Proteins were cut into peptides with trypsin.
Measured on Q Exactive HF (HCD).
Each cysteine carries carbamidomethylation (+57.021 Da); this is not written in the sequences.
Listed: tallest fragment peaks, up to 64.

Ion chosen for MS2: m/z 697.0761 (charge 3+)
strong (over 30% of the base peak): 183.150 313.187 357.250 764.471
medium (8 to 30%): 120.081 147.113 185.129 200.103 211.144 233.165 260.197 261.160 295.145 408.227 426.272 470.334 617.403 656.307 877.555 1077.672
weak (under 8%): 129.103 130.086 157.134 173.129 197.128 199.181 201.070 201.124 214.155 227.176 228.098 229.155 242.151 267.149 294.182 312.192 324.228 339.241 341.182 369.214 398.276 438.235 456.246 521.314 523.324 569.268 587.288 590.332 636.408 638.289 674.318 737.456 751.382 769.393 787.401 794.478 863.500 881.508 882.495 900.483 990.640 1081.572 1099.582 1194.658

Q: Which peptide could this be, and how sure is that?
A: IAQLPLTGSMSIIFFLPLK
Estimated probability: 99%

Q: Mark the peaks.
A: immonium F at 120.081, y1-18 at 129.103, y1-17 at 130.086, y1 at 147.113, a2 at 157.134, int SI-28 at 173.129, int LP-28 at 183.150, b2 at 185.129, int II-28 at 199.181, int AQ at 200.103, int SI at 201.124, int LP at 211.144, int QL-28 at 214.155, int II at 227.176, int IF-28 at 233.165, int QL at 242.151, y2 at 260.197, int IF at 261.160, int FF-28 at 267.149, int PLT-18 at 294.182, int FF at 295.145, int PLT at 312.192, b3 at 313.187, int LPL at 324.228, y3-18 at 339.241, y3 at 357.250, int PLTG at 369.214, a4 at 398.276, int IFF at 408.227, b4 at 426.272, int PLTGS at 456.246, y4 at 470.334, int IIFF at 521.314, b5 at 523.324, int PLTGSM at 587.288, y5 at 617.403, b6 at 636.408, b7 at 737.456, y6 at 764.471, b8 at 794.478, b9-18 at 863.500, y7 at 877.555, b9 at 881.508, y8 at 990.640, y9 at 1077.672, b11-18 at 1081.572, b11 at 1099.582, b12-18 at 1194.658

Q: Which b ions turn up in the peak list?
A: b2, b3, b4, b5, b6, b7, b8, b9 and b11.